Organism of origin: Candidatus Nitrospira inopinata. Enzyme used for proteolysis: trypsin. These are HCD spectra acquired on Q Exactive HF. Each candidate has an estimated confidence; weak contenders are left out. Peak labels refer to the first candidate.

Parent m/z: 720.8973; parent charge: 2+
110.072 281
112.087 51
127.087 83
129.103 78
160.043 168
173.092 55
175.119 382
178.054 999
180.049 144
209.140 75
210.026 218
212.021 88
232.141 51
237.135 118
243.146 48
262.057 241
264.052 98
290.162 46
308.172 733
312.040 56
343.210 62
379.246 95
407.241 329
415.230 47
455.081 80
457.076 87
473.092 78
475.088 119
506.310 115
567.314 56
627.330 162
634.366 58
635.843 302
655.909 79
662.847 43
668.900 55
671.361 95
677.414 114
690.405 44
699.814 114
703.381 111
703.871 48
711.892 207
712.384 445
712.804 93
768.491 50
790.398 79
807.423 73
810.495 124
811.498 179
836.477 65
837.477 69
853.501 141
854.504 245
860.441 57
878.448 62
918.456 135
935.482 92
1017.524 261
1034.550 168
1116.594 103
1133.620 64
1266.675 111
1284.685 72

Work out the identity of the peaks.
175.119 is y1+ +R; 807.423 is y7+; 935.482 is y8+ +Q; 1034.550 is y9+ +V; 1133.620 is y10+ +V; 567.314 is y10++; 635.843 is y11++ +H; 671.361 is y12++ +A; 308.172 is b3+ +VAH; 407.241 is b4+ +V; 506.310 is b5+ +V; 634.366 is b6+ +Q; 1266.675 is b12+; 790.398 is y7-NH3+; 918.456 is y8-NH3+; 1017.524 is y9-NH3+; 1116.594 is y10-NH3+; 627.330 is y11-NH3++; 662.847 is y12-NH3++; 290.162 is b3-H2O+; 379.246 is a4+; 711.892 is p-H2O++; 712.384 is p-NH3++; 209.140 is internal HV-CO; 237.135 is internal HV; 110.072 is imm H; 112.087 is imm R-NH3

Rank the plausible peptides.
{"VAHVVQSAFNGRR": "firm, 99%"}